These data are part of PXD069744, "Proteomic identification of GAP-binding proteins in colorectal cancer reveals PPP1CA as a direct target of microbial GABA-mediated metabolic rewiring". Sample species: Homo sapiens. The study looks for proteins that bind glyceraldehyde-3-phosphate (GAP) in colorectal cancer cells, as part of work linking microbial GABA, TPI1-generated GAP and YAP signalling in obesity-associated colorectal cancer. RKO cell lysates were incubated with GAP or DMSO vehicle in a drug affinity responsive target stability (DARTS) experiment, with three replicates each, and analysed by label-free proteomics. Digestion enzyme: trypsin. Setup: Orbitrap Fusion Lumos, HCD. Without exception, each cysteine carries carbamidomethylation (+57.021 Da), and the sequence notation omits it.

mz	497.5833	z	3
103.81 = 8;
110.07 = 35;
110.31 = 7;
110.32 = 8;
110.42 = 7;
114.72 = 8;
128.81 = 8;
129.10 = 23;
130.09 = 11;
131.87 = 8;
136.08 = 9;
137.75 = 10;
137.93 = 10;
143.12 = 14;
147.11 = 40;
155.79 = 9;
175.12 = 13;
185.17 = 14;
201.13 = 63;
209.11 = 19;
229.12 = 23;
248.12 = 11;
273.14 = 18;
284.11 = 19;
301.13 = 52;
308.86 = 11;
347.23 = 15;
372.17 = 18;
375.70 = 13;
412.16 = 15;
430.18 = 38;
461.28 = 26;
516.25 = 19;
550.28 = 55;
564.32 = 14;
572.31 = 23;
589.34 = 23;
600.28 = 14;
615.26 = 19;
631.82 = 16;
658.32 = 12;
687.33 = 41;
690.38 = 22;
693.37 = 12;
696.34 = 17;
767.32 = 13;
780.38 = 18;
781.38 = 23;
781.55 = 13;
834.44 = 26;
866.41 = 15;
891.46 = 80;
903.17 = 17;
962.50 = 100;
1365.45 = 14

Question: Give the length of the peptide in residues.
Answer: 14 residues long.

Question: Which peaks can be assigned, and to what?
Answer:
147.11	y1+ +K
347.23	y3+ +SI
461.28	y4+ +N
589.34	y5+ +Q
690.38	y6+ +T
834.44	y8+ +GS
891.46	y9+ +G
962.50	y10+ +A
550.28	y11++ +H
631.82	y12++ +Y
696.34	y13++ +E
229.12	b2+ +VE
600.28	b5+ +YHA
129.10	y1-H2O+
130.09	y1-NH3+
572.31	y5-NH3+
687.33	y13-H2O++
201.13	a2+
209.11	HA internal
273.14	YH-CO internal
301.13	YH internal
372.17	YHA internal
110.07	Imm-H
136.08	Imm-Y

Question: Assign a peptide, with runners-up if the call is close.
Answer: VEYHAGGSTQNSIK
Assignment confidence: high, 99%

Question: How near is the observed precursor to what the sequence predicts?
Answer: Referenced to the computed m/z of 497.5793, the error is +8.0 ppm.

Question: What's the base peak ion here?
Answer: m/z 962.50 is assigned as y10+, that is, the last 10 residues (AGGSTQNSIK), charge 1+.

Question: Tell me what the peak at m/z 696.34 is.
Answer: The signal at m/z 696.34 is annotated y13++: the last 13 residues (EYHAGGSTQNSIK), charge 2+.

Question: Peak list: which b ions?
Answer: b2 and b5.